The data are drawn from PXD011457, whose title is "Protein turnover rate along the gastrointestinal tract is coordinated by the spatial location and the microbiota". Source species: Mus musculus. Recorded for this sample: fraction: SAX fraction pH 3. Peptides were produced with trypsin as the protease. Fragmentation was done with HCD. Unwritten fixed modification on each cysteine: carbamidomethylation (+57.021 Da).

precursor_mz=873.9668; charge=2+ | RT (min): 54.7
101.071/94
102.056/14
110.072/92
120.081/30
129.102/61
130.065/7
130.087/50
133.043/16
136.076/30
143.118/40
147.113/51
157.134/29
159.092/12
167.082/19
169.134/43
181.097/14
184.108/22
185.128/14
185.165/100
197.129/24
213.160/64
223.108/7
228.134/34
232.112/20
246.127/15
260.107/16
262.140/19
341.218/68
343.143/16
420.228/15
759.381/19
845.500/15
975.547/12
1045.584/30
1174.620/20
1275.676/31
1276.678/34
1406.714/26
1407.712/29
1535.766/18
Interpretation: IVQMTEAEVRGLCIK
Probability correct: 0.99
Formula: C74H131N21O23S2 | Monoisotopic mass: 1745.9168 Da | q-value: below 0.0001 | Organism: Mus musculus | Measured neutral mass: 1745.919 Da | Order taken from the database: I1-V2, A7-E8, V9-L12, C13-I14
Fragment matches: a2 (185.165); imm. Q (101.071); b3 (341.218); b2 (213.160); y1-H2O (129.102); y1 (147.113); y1-NH3 (130.087); y11 isotope (1276.678); y11 (1275.676); y9 (1045.584); y12 isotope (1407.712); y12 (1406.714); y10 (1174.620); y13-NH3 2+ (759.381); imm. C(cam) (133.043); y3 (420.228); y7 (845.500); imm. E (102.056)